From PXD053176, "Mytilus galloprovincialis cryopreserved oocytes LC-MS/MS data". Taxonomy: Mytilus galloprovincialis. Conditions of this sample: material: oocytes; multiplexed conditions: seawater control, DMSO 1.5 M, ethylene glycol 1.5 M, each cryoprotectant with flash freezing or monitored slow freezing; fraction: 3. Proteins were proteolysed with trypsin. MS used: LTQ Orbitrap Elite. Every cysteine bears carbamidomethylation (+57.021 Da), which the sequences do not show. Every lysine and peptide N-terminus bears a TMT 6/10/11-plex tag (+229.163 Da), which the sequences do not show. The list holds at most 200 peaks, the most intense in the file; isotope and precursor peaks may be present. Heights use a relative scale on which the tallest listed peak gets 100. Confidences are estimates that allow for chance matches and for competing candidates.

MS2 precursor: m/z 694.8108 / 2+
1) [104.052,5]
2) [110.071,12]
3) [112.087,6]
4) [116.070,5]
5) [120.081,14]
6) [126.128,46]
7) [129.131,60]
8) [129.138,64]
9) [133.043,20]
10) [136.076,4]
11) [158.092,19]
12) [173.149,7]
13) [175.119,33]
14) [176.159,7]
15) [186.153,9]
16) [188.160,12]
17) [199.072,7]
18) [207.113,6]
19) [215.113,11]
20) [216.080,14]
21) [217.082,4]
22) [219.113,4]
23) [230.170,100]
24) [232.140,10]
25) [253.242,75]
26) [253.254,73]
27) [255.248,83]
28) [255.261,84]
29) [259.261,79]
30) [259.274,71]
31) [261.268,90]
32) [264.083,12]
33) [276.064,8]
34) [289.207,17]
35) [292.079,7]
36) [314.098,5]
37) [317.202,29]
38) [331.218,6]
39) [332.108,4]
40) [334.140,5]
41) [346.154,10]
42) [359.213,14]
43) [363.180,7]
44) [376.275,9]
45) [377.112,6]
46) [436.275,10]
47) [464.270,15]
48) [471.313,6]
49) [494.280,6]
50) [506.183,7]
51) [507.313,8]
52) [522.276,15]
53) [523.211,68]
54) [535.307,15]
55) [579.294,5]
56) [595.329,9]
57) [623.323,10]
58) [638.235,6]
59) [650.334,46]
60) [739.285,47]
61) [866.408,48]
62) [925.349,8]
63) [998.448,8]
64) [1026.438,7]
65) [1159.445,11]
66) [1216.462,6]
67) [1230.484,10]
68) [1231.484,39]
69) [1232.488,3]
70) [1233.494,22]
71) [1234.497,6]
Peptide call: SFADTDCMGR 0.99
Chemical formula: C53[13C]4H90N15[15N]O20S2 | Theoretical neutral mass: 1387.6063 Da | Matched intensity: 47% | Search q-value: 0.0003 | From protein: Alpha-methylacyl-CoA racemase (MGAL_10B032004, A0A8B6HEJ4) | Residues: 39-48 | Organism: Mytilus galloprovincialis | Order not fixed by the main ion series: none
Fragment annotation:
  104.052 immonium M
  112.087 immonium R-NH3
  120.081 immonium F
  126.128 reporter
  129.131 reporter
  129.138 reporter
  133.043 immonium C(cam)
  158.092 y1-NH3
  175.119 y1
  215.113 y2-NH3
  230.170 intact tag
  232.140 y2
  289.207 a1
  314.098 int. DTD-H2O
  317.202 b1
  332.108 int. DTD
  334.140 int. FAD
  346.154 y3-NH3
  363.180 y3
  377.112 int. TDC
  436.275 a2
  464.270 b2
  506.183 y4-NH3
  507.313 a3
  523.211 y4
  535.307 b3
  638.235 y5
  650.334 b4
  739.285 y6
  866.408 b6
  925.349 y8
  998.448 a7
  1026.438 b7